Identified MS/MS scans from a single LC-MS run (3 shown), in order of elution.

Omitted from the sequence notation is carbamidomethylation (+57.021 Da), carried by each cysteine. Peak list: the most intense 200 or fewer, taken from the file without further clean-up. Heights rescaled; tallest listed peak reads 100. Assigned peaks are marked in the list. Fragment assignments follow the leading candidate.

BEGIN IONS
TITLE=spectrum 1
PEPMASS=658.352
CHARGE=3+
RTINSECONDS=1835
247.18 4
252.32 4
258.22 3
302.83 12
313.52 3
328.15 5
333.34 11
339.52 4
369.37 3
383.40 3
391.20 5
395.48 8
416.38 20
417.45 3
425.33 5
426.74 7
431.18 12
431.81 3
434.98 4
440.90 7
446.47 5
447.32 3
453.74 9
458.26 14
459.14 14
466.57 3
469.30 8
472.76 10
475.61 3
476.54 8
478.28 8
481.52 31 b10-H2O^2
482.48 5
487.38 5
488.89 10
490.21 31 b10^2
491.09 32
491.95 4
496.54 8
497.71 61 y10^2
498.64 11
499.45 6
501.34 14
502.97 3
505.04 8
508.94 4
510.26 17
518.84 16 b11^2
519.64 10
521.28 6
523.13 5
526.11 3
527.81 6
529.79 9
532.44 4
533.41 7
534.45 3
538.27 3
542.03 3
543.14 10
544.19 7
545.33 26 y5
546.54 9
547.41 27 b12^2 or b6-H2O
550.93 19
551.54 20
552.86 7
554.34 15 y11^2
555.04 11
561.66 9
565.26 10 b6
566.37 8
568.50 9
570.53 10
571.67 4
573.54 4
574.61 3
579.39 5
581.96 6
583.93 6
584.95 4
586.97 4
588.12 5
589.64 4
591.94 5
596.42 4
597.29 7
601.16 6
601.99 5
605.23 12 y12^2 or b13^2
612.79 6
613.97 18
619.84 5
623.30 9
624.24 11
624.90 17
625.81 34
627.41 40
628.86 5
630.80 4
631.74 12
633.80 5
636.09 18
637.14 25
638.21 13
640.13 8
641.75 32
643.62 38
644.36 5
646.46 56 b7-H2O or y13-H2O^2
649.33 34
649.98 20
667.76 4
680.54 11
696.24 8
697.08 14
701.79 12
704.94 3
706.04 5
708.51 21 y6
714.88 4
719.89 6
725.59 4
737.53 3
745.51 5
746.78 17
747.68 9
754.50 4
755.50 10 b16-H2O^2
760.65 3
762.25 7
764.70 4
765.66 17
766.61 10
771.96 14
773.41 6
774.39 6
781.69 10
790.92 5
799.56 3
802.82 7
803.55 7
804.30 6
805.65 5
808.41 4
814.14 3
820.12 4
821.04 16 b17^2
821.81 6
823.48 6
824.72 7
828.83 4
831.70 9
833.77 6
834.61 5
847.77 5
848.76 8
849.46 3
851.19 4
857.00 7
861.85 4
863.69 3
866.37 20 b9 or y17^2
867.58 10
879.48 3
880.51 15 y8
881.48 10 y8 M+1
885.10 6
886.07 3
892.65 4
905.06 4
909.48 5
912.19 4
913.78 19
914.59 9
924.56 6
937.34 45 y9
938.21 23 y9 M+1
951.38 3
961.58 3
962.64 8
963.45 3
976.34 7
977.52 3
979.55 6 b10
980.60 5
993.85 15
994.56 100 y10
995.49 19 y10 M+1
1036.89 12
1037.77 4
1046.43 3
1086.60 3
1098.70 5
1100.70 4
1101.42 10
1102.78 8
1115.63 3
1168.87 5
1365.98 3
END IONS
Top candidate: LGAHSVVTTLGGN(deam)GYVIGEK (0.95)
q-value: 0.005
Taxon: Trypanosoma brucei

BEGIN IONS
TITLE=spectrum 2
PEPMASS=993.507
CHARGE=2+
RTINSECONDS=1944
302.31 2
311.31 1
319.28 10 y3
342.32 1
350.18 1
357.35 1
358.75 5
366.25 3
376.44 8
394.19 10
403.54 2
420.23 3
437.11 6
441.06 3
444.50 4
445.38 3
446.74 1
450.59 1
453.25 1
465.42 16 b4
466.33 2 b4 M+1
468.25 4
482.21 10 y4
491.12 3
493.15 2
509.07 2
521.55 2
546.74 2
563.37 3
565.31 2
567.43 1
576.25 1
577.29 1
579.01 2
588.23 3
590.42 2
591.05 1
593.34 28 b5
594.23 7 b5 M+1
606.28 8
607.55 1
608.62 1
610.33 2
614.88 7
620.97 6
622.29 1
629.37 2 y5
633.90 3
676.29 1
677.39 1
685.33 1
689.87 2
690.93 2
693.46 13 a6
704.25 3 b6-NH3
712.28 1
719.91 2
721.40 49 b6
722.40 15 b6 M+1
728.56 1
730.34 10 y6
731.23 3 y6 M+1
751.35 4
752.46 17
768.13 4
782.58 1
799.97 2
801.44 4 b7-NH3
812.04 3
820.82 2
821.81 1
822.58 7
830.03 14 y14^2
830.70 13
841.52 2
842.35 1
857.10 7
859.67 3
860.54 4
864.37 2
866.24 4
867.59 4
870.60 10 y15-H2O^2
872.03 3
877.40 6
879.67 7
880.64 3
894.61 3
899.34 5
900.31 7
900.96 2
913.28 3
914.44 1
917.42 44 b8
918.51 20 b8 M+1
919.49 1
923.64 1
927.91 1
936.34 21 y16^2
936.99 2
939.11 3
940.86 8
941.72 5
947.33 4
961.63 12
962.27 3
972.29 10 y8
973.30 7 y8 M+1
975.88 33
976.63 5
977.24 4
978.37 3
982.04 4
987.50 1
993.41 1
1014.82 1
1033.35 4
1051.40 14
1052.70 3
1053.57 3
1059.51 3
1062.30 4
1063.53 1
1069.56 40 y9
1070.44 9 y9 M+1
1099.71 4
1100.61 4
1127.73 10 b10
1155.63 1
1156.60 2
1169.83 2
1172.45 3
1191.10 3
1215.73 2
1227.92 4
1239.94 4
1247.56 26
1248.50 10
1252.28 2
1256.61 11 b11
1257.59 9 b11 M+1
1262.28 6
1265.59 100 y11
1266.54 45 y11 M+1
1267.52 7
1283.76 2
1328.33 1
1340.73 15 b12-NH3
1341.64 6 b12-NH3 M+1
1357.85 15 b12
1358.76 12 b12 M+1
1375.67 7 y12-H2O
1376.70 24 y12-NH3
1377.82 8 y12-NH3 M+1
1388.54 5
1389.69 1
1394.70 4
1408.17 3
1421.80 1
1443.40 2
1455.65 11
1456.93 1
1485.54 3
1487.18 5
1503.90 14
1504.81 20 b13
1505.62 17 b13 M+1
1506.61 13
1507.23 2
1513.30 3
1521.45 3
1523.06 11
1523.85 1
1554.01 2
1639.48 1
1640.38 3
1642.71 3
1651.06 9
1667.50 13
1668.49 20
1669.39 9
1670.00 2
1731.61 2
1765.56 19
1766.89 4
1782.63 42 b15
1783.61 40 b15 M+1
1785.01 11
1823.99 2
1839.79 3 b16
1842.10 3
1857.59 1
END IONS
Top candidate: DIVHQQPVPLETFYN(deam)GK (0.98)
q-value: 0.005
Taxon: Trypanosoma brucei

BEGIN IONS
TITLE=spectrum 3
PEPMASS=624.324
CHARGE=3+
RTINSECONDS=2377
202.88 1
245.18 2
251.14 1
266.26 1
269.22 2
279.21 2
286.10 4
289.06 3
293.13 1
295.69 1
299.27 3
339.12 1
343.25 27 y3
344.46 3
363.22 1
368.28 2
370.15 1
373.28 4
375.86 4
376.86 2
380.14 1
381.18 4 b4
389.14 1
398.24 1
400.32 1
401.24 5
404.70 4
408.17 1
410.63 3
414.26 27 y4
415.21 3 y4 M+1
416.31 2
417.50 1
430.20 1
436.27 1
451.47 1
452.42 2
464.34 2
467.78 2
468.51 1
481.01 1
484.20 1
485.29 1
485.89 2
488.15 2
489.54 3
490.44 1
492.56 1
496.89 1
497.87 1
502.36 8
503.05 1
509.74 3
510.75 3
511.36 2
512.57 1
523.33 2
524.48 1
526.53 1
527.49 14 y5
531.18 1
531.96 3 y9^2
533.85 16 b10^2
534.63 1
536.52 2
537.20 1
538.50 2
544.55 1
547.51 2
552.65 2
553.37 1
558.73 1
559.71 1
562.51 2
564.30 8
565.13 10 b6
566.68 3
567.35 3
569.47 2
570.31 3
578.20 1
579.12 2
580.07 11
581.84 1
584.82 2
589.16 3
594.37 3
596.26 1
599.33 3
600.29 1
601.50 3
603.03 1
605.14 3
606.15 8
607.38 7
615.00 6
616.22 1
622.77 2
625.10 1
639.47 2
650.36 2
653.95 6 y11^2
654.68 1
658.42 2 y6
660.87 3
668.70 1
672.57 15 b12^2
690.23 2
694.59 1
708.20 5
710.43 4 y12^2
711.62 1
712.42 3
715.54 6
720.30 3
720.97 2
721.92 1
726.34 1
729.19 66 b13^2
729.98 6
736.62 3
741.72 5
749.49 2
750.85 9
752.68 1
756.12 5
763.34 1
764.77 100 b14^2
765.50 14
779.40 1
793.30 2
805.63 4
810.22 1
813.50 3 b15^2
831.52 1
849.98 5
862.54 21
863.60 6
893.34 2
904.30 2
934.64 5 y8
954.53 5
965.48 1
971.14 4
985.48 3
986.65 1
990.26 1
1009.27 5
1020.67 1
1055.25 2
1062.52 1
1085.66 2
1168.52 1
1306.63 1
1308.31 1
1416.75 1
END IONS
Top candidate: HAGN(deam)ALPFQEFMIAPVK (0.90)
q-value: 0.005
Taxon: Trypanosoma brucei

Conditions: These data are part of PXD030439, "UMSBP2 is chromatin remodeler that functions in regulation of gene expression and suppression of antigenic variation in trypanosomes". Derived from Trypanosoma brucei. The study examines whether the Trypanosoma brucei zinc-finger protein UMSBP2 acts as a chromatin remodeler. Proteins binding UMSBP2 were captured from cell lysate on an affinity column carrying UMSBP2, eluted with high salt, separated by SDS-PAGE, and gel bands were identified by LC-MS/MS. Proteolytic enzyme: trypsin. These are CID spectra acquired on LTQ Orbitrap. Low-resolution MS/MS; allow 0.5 m/z on fragment masses.